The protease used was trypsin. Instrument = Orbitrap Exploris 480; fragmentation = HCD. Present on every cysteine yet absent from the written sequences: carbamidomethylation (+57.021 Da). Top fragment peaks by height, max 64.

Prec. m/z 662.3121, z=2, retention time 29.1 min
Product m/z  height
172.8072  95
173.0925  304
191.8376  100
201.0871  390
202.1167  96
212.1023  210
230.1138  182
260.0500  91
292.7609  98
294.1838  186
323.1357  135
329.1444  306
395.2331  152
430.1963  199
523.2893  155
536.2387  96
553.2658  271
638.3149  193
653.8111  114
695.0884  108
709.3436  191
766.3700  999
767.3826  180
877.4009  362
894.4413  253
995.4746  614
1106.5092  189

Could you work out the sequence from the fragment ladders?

The precursor has m/z 662.3121 and charge 2+, which gives a neutral mass of 1322.610 Da.

y ions read from the C-terminal end; the starting point is water plus a proton (19.018):
y2 294.1838: +275.1660 = perhaps F + K (order unknown)
y3 395.2331: +101.0493 = T
y4 523.2893: +128.0562 = Q
y5 638.3149: +115.0256 = D
y6 709.3436: +71.0287 = A
y7 766.3700: +57.0264 = G
y8 894.4413: +128.0713 = Q
y9 995.4746: +101.0333 = T
From the end of the y ladder to the whole peptide (MH+): 328.14 = a stretch that the mass alone does not identify

b series from the N-terminal end, starting value H+ (1.007):
b2 201.0871: +200.0798 = perhaps A + E (order unknown)
b3 329.1444: +128.0573 = Q
b4 430.1963: +101.0519 = T

Result: (200.0798 Da)QTQGADQT(275.1660 Da), incomplete where a mass is shown.

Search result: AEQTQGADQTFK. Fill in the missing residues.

- AE: calculated 200.080, observed 200.0798
- FK: calculated 275.163, observed 275.1660
Whole peptide: calculated 1322.610 Da, measured 1322.610.

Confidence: 99%
Peaks accounted for: 173.0925 a2, 201.0871 b2, 202.1167 QT-CO internal, 212.1023 QT-H2O internal, 230.1138 QT internal, 294.1838 y2, 329.1444 b3, 395.2331 y3, 430.1963 b4, 523.2893 y4, 553.2658 y10-H2O(2+), 638.3149 y5, 653.8111 p-NH3(2+), 709.3436 y6, 766.3700 y7, 877.4009 y8-NH3, 894.4413 y8, 995.4746 y9, 1106.5092 y10-NH3